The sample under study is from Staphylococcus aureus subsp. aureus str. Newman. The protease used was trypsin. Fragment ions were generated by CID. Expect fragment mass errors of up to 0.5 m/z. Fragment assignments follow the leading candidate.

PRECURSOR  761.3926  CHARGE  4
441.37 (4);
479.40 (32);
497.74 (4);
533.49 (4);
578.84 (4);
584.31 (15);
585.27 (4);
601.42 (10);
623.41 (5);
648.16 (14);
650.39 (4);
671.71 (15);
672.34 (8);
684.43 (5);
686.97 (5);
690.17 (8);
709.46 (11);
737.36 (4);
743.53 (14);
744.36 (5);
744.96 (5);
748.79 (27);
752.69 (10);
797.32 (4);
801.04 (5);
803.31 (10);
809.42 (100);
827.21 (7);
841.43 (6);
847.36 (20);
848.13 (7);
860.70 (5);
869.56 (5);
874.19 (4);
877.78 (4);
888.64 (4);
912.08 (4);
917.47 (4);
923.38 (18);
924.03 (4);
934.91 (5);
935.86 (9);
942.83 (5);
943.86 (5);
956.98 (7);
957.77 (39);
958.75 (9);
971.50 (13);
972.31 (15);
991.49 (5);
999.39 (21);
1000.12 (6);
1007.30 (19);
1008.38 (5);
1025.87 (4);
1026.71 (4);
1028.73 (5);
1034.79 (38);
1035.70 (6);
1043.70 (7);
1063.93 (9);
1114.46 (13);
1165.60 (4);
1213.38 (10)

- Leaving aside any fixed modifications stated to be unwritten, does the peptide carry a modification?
  Yes; a heavy SILAC label on K26 and a heavy SILAC label on K27.

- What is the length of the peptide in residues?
  Length: 27 residues.

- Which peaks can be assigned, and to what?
  y4 533.49, y8 957.77, y8++ 479.40, y9 +A 1028.73, y14++ 801.04, y15++ +H 869.56, y17++ +GF 971.50, y18++ +A 1007.30, y18+++ 671.71, y19++ +I 1063.93, y19+++ 709.46, y20++ +T 1114.46, y22++ +PT 1213.38, y22+++ 809.42, y23+++ +N 847.36, y25+++ +NN 923.38, b8 917.47, b19++ 1043.70, b19-H2O++ 1034.79, y17+++ or y5 648.16, y6-H2O or y20+++ 743.53, y8 13C 958.75

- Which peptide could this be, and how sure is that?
  QFNNNPTTIAGFHLDTDQAPVLDELK(+8)K(+8)
P(correct): 99%

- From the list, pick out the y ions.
  y4, y8, y9, y14, y15, y17, y18, y19, y20, y22, y23 and y25.

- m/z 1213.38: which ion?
  The ion y22++ accounts for m/z 1213.38: the last 22 residues (PTTIAGFHLDTDQAPVLDELKK), charge 2+.